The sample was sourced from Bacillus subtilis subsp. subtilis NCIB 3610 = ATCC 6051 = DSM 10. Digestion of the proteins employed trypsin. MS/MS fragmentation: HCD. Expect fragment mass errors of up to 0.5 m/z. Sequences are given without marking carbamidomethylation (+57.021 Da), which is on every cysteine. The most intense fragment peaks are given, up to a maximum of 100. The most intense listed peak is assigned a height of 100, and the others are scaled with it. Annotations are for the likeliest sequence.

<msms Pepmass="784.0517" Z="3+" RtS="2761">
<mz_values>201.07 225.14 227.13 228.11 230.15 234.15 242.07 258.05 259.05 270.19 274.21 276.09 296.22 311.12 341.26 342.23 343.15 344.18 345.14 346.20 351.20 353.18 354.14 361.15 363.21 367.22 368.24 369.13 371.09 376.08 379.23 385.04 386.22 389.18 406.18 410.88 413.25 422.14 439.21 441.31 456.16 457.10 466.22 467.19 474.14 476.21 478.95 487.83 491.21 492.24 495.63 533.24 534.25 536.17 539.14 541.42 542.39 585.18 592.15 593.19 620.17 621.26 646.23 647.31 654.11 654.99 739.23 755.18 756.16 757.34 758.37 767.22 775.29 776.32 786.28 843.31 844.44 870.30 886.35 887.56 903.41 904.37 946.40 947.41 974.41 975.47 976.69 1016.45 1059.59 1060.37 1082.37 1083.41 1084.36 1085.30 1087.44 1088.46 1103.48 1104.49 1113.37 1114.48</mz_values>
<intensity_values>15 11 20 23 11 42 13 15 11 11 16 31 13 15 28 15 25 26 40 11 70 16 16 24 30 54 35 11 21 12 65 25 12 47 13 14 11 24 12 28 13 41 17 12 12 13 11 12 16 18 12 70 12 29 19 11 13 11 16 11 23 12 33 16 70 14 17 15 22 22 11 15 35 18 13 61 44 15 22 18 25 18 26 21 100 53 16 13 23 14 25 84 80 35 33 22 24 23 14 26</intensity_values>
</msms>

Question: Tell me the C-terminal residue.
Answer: Lysine [K].

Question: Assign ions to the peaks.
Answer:
- 234.15: y2 +SK
- 363.21: y3 +E
- 476.21: y4 +I
- 533.24: y5 +G
- 646.23: y6 +L
- 775.29: y7 +E
- 903.41: y8 +Q
- 1016.45: y9 +L
- 1103.48: y10 +S
- 270.19: b2 +LR
- 456.16: b4 +GE
- 585.18: b5 +E
- 786.28: b7 +SN
- 843.31: b8 +G
- 422.14: b8 2+
- 974.41: b9 +M
- 487.83: b9 2+
- 1087.44: b10 +I
- 886.35: y8-NH3
- 439.21: b4-NH3
- 946.40: a9
- 534.25: y5 13C
- 647.31: y6 13C
- 776.32: y7 13C
- 904.37: y8 13C
- 975.47: b9 13C
- 1088.46: b10 13C

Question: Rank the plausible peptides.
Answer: LRGEESNGMICSLQELGIESK
Reliability: 99%

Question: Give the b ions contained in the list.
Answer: b2, b4, b5, b7, b8, b9 and b10.